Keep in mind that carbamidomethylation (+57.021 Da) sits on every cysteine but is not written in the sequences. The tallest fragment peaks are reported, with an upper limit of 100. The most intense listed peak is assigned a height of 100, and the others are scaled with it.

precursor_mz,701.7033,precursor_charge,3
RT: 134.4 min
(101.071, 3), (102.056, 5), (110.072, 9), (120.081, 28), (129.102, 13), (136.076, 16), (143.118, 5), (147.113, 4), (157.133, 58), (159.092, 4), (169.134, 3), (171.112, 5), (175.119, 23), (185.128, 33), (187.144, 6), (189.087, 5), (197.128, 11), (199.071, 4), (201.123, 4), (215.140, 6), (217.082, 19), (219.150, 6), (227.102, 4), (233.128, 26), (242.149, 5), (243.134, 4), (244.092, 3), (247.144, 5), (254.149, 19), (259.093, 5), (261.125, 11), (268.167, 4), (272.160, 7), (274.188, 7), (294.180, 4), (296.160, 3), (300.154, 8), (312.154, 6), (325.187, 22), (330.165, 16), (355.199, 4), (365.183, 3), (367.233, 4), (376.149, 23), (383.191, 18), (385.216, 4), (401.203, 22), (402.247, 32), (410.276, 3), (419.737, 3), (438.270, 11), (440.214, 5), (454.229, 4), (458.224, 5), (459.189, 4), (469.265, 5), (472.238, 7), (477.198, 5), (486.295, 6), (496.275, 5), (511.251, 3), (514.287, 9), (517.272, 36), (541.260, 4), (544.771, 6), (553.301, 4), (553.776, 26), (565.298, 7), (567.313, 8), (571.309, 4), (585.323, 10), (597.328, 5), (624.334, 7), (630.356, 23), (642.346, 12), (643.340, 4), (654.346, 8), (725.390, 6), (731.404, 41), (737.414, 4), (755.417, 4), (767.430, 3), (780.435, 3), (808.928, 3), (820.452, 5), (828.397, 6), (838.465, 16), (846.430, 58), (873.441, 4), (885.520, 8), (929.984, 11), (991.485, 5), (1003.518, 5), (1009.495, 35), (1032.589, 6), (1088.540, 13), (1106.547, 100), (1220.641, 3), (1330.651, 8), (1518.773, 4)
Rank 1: ALSEIAGIT[Formyl]LPYDTLDQVR (weak, 55%); something else (weak, 45%)
Observed mass: 2102.088 Da
Fragment matches: y1 at 175.119 | y2 at 274.188 | y3 at 402.247 | y4 at 517.272 | y5 at 630.356 | y6 at 731.404 | y7 at 846.430 | y8 at 1009.495 | y9 at 1106.547 | y9++ at 553.776 | y13 at 1518.773 | b2 at 185.128 | b3 at 272.160 | b4 at 401.203 | b5 at 514.287 | b6 at 585.323 | b7 at 642.346 | y3-NH3 at 385.216 | y8-H2O at 991.485 | y9-H2O at 1088.540 | y9-H2O++ at 544.771 | y11-H2O at 1330.651 | b3-H2O at 254.149 | b4-H2O at 383.191 | b5-H2O at 496.275 | b6-H2O at 567.313 | b7-H2O at 624.334 | b8-H2O at 737.414 | a2 at 157.133 | a5 at 486.295 | internal GI-CO at 143.118 | internal GI at 171.112 | internal TL-CO at 187.144 | internal SE-CO at 189.087 | internal TL-H2O at 197.128 | internal SE-H2O at 199.071 | internal LS at 201.123 | internal TL at 215.140 | internal SE at 217.082 | internal PY-CO at 233.128 | internal IAG at 242.149 | internal EI at 243.134 | internal DQ at 244.092 | internal PY at 261.125 | internal GIT[Formyl] at 300.154 | internal LSE-H2O at 312.154 | internal LSE at 330.165 | internal PYD at 376.149 | internal TLDQ at 458.224 | internal PYDT at 477.198 | Q immonium at 101.071 | E immonium at 102.056 | Y immonium at 136.076

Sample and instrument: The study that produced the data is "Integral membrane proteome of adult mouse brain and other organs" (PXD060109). Sample origin: Mus musculus. Recorded for this sample: genotype: wild type; material: heart; extract: integral membrane fraction (carbonate-extracted); time: adult. The digestion used trypsin.